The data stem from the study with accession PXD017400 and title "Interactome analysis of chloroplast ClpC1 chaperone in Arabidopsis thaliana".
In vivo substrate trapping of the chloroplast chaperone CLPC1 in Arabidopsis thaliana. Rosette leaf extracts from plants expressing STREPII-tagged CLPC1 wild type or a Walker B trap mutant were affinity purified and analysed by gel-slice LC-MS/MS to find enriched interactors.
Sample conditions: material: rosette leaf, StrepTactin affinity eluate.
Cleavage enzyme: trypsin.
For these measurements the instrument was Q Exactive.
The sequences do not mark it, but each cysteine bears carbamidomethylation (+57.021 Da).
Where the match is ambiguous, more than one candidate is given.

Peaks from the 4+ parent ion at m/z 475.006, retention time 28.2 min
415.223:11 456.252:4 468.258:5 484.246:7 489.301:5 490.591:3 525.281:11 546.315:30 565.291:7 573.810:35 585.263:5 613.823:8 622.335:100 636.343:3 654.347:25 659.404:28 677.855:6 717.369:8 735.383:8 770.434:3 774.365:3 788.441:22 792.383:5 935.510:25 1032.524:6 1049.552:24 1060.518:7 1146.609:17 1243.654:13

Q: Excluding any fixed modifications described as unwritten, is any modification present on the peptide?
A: None.

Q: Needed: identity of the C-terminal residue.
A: Arginine [R].

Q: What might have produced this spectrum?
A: GIEKPEPPNFEIGWKR (confidence 0.99)

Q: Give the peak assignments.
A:
  489.301 y3 +WKR
  546.315 y4 +G
  659.404 y5 +I
  788.441 y6 +E
  935.510 y7 +F
  468.258 y7²⁺
  1049.552 y8 +N
  525.281 y8²⁺
  1146.609 y9 +P
  573.810 y9²⁺
  1243.654 y10 +P
  622.335 y10²⁺
  415.223 y10³⁺
  735.383 y12²⁺ +PE
  490.591 y12³⁺
  654.347 b6
  770.434 y6-H2O
  1032.524 y8-NH3
  565.291 y9-NH3²⁺
  613.823 y10-NH3²⁺
  677.855 y11-H2O²⁺
  636.343 b6-H2O